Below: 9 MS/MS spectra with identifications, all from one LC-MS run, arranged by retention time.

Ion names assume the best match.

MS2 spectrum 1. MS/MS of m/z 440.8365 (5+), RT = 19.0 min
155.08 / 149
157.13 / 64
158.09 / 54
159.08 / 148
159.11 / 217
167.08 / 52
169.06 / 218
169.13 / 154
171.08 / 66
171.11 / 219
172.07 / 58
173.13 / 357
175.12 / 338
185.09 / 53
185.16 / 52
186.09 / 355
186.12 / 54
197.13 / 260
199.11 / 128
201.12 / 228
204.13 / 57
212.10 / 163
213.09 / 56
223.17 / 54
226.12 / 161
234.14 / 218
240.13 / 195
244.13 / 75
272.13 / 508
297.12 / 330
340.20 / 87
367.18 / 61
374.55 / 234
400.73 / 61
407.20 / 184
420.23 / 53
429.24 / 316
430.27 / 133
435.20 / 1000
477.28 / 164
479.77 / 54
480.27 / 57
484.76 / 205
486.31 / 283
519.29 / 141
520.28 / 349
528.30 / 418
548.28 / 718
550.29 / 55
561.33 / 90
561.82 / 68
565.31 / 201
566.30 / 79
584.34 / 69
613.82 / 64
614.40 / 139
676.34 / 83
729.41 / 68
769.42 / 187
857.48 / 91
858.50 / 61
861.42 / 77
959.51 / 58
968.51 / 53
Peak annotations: b2+ (272.13); internal KPN (340.20); b6++ (367.18); y7++ (400.73); a3+ (407.20); y8-H2O++ (420.23); y8++ (429.24); b3+ (435.20); y9++ (479.77); y9++ isotope (480.27); y4+ (486.31); y10-H2O++ (519.29); a4+ (520.28); y10++ (528.30); b4+ (548.28); y12++ (613.82); y5+ (614.40); b5+ (676.34); y6+ (729.41); y8+ (857.48); b7+ (861.42)
First choice: RDYLQGQIGNPTGADKPNKK
Confidence: 0.99
Competing matches: nothing close
Precursor mass error: +2.9 ppm | Precursor neutral mass: 2199.146 Da

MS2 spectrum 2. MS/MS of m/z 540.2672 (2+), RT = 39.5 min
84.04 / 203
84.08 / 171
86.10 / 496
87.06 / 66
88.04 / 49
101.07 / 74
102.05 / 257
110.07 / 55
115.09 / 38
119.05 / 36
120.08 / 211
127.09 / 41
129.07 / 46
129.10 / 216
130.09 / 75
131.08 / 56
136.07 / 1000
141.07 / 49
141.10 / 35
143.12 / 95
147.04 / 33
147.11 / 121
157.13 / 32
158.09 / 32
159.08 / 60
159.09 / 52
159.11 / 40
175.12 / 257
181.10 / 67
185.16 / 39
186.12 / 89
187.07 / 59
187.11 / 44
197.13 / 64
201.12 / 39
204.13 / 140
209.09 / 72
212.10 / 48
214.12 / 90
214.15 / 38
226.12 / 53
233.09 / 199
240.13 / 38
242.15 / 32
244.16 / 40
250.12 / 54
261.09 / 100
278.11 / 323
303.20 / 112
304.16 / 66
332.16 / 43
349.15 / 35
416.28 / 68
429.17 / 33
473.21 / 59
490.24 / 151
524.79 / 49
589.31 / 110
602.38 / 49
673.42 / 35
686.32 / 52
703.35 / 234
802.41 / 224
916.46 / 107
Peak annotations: immonium E-H2O (84.04); immonium N (87.06); immonium E (102.05); immonium Y (136.07); y1-NH3+ (158.09); immonium W (159.09); y1+ (175.12); internal NV-CO (186.12); internal NV (214.12); a2+ (250.12); b2-NH3+ (261.09); b2+ (278.11); y2+ (304.16); b4-H2O+ (473.21); y3+ (490.24); y4+ (589.31); y5-NH3+ (686.32); y5+ (703.35); y6+ (802.41); y7+ (916.46)
First choice: YNVNVWER
Confidence: 0.99
Competing matches: nothing close
Precursor mass error: +0.2 ppm | Precursor neutral mass: 1078.520 Da

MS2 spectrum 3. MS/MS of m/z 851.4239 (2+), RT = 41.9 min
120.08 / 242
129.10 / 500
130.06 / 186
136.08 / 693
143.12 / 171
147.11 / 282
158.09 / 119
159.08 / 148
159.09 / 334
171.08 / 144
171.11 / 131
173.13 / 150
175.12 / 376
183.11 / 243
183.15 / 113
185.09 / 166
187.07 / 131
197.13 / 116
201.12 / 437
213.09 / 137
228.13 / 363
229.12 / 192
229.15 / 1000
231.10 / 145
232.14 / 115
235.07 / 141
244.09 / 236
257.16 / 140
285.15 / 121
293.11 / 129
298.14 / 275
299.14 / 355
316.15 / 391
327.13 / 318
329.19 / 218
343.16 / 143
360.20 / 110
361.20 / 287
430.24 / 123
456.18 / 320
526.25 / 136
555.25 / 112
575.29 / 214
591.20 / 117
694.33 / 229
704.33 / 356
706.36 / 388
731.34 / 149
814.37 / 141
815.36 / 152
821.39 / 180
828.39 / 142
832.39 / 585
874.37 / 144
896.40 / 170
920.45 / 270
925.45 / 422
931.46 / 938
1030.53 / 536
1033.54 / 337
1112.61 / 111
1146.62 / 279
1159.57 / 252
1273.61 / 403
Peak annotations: y1-NH3+ (158.09); a2+ (173.13); y1+ (175.12); b2-H2O+ (183.11); b2+ (201.12); y2+ (232.14); b3-H2O+ (298.14); b3+ (316.15); internal DLN (343.16); y4+ (360.20); b5-NH3+ (526.25); y6+ (575.29); y7+ (704.33); y8-H2O+ (814.37); y8-NH3+ (815.36); y8+ (832.39); y9+ (931.46); y10+ (1030.53); y11+ (1159.57); y12+ (1273.61)
First choice: LSDLNEVVQENTGAGR
Confidence: 0.99
Competing matches: nothing close
Precursor mass error: +0.2 ppm | Precursor neutral mass: 1700.833 Da

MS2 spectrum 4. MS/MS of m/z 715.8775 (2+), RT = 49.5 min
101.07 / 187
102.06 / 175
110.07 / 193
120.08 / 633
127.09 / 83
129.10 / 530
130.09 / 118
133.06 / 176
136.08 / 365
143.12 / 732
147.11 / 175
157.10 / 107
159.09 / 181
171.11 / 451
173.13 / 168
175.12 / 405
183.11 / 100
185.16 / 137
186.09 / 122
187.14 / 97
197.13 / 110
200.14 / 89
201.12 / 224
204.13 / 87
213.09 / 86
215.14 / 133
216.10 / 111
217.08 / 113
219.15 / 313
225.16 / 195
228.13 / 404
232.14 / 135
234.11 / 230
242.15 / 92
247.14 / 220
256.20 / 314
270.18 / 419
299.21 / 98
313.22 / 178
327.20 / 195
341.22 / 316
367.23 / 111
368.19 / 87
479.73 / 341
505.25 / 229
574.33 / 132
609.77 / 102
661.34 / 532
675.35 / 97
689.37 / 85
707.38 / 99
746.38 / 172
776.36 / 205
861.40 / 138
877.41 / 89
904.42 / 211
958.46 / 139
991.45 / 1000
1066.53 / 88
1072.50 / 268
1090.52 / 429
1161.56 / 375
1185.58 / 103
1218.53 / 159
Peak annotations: immonium Q (101.07); internal GV-CO (129.10); a2+ (143.12); internal GV (157.10); immonium W (159.09); b2+ (171.11); y1+ (175.12); internal SQ (216.10); internal GVA (228.13); y2+ (232.14); b3+ (270.18); a4+ (313.22); internal GVAV (327.20); b4+ (341.22); y4+ (505.25); y6+ (661.34); y7+ (776.36); y8+ (904.42); y9+ (991.45); y10+ (1090.52); y11+ (1161.56)
First choice: IGVAVSQDGVSWGR
Confidence: 0.90
Competing matches: nothing close
Precursor mass error: +6.3 ppm | Precursor neutral mass: 1429.740 Da

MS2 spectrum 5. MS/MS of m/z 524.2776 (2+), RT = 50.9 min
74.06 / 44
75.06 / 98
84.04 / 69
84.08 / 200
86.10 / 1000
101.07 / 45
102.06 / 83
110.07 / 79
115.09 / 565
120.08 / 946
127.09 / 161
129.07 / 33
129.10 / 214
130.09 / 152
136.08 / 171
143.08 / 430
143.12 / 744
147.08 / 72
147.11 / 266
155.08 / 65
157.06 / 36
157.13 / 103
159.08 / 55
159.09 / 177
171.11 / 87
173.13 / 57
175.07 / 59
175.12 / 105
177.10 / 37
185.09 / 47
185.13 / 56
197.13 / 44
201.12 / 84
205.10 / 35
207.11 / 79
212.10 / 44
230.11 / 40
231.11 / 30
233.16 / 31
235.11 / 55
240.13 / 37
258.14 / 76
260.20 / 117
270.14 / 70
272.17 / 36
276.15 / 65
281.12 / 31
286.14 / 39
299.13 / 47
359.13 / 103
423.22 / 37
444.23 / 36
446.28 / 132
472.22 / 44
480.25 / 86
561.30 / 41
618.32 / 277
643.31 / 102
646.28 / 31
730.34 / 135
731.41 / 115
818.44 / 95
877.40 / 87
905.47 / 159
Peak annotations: immonium K-NH3 (84.08); immonium L/I (86.10); a2+ (115.09); y1-H2O+ (129.10); y1-NH3+ (130.09); b2+ (143.08); internal LG-CO (143.12); internal SS-CO (147.08); y1+ (147.11); internal SS-H2O (157.06); internal AS (159.08); immonium W (159.09); internal LG (171.11); internal SL-CO (173.13); internal SS (175.07); internal SL (201.12); b3-H2O+ (212.10); b3+ (230.11); internal SLG-H2O (240.13); internal SLG (258.14); y2+ (260.20); internal LGD (286.14); b4-H2O+ (299.13); internal GDW (359.13); y3+ (446.28); internal LGDW (472.22); y9-NH3++ (480.25); y4+ (561.30); y5+ (618.32); y6+ (731.41); y7+ (818.44); y8+ (905.47)
First choice: AASSLGDWLK
Confidence: 0.99
Competing matches: nothing close
Precursor mass error: +0.9 ppm | Precursor neutral mass: 1046.541 Da

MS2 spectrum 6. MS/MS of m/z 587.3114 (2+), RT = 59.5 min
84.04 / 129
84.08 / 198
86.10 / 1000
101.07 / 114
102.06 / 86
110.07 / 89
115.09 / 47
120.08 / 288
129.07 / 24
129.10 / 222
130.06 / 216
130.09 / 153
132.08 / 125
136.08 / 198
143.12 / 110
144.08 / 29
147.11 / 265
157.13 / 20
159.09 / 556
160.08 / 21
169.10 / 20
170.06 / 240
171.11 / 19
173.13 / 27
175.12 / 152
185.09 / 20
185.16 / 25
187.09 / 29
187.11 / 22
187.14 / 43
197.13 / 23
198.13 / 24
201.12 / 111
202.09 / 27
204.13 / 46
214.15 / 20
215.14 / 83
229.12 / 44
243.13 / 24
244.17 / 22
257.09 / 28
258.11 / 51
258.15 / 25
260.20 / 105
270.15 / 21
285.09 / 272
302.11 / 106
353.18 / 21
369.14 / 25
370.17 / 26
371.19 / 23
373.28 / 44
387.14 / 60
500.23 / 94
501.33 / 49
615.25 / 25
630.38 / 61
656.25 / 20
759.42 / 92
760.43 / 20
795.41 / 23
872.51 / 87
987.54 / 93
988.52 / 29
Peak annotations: immonium E-H2O (84.04); immonium K-NH3 (84.08); immonium L/I (86.10); immonium Q (101.07); immonium E (102.06); y1-H2O+ (129.10); y1-NH3+ (130.09); y1+ (147.11); immonium W (159.09); internal DL-CO (201.12); internal LE-CO (215.14); internal DL (229.12); internal LE (243.13); internal EQ (258.11); y2+ (260.20); b2+ (302.11); y3+ (373.28); internal LEEQ (500.23); y4+ (501.33); y5+ (630.38); y6+ (759.42); y7+ (872.51); y8+ (987.54)
First choice: WDLEEQILK
Confidence: 0.99
Competing matches: nothing close
Precursor mass error: +0.4 ppm | Precursor neutral mass: 1172.608 Da

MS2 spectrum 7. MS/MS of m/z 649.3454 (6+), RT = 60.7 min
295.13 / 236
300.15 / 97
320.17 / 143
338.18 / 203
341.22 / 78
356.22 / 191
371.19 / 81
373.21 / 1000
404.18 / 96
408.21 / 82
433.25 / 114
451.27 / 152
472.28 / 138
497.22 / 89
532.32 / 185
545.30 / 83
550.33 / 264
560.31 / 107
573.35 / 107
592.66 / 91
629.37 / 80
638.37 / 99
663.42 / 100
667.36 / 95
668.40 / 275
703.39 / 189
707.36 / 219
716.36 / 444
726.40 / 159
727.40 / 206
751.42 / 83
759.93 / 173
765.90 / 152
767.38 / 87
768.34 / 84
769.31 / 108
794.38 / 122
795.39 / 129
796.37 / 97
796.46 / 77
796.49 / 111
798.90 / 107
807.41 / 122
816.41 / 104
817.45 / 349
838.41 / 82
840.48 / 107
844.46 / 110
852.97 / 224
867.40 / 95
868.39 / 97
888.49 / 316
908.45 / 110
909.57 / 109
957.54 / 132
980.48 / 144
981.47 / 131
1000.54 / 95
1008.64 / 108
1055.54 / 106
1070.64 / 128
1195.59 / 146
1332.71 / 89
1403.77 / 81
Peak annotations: internal ADL (300.15); b3-H2O+ (320.17); internal EQI (371.19); y3+ (373.21); b4-H2O+ (433.25); b4+ (451.27); y4+ (472.28); b5-H2O+ (532.32); y14+++ (545.30); b5+ (550.33); y10++ (573.35); y16+++ (592.66); y11-NH3++ (629.37); b6+ (663.42); y6+ (668.40); y12++ (703.39); b13-H2O++ (707.36); b13++ (716.36); y13-NH3++ (751.42); y13++ (759.93); b14++ (765.90); y7+ (796.49); b15-H2O++ (807.41); y14++ (817.45); y15-NH3++ (844.46); y15++ (852.97); y16++ (888.49); y8+ (909.57); y18-NH3++ (1000.54); y9+ (1008.64)
First choice: VHTIVISTQHAEDVTNEQIAADLMEHVIKPVVPEK
Confidence: 0.99
Competing matches: nothing close
Precursor mass error: +1.0 ppm | Precursor neutral mass: 3890.029 Da

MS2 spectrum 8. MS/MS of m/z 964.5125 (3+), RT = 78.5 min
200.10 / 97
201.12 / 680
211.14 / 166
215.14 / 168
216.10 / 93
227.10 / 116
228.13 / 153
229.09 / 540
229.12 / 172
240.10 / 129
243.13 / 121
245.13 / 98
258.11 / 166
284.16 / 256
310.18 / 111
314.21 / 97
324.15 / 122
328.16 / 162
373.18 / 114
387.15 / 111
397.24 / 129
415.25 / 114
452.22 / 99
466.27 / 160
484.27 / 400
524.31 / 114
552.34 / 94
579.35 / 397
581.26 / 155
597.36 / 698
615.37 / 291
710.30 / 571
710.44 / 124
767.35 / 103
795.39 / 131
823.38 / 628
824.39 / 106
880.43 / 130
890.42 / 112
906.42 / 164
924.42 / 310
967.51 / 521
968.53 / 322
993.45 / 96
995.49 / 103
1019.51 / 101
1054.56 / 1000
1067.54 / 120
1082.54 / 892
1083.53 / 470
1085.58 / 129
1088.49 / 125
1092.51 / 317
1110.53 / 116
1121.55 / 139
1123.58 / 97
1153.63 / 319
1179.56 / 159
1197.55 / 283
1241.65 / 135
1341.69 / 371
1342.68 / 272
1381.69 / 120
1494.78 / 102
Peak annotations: b2+ (201.12); internal VSP (284.16); b3+ (314.21); internal PPE (324.15); internal PFQ (373.18); internal EQE (387.15); b4-H2O+ (397.24); b4+ (415.25); y8++ (484.27); y4+ (524.31); internal PPEQE (581.26); b6-H2O+ (597.36); b6+ (615.37); internal PPEQEE (710.30); b7-H2O+ (710.44); y8+ (967.51); y9+ (1054.56); y19++ (1082.54); y10+ (1153.63); y12+ (1341.69)
First choice: TVITSLLPPEQEEITSVSPFQATYLK
Confidence: 0.90
Competing matches: nothing close
Precursor mass error: -2.0 ppm | Precursor neutral mass: 2890.516 Da

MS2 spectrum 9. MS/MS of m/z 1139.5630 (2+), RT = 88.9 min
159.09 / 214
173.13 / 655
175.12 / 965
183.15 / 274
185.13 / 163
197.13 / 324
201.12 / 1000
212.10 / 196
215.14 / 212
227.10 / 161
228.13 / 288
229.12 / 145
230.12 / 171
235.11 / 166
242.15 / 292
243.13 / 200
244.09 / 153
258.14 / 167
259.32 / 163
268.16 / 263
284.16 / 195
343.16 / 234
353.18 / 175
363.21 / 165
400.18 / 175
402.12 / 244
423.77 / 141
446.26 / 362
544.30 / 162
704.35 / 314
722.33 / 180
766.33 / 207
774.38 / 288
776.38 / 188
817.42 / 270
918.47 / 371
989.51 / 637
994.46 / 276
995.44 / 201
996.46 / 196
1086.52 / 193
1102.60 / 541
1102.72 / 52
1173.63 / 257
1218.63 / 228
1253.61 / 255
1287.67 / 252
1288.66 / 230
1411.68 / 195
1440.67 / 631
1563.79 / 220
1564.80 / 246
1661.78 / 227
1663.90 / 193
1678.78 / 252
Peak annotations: a2+ (173.13); b2+ (201.12); y2-H2O+ (258.14); internal LND (343.16); internal NDGD (402.12); y4+ (446.26); y6+ (704.35); y7+ (817.42); y8+ (918.47); y9+ (989.51); y10+ (1102.60); y11+ (1173.63); y12+ (1287.67); y14+ (1563.79); y14+ isotope (1564.80); y15-NH3+ (1661.78)
First choice: SLLNDGDFENALATIEEGIEK
Confidence: 0.99
Competing matches: nothing close
Precursor mass error: +4.5 ppm | Precursor neutral mass: 2277.111 Da

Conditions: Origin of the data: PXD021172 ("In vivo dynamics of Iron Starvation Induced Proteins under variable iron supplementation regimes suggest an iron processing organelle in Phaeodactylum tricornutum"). Sampled organism(s): Phaeodactylum tricornutum. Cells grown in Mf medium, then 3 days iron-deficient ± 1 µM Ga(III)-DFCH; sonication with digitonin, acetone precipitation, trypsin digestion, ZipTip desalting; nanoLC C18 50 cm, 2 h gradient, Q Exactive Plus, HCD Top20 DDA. Cleaved with trypsin. The instrument used was Q Exactive Plus.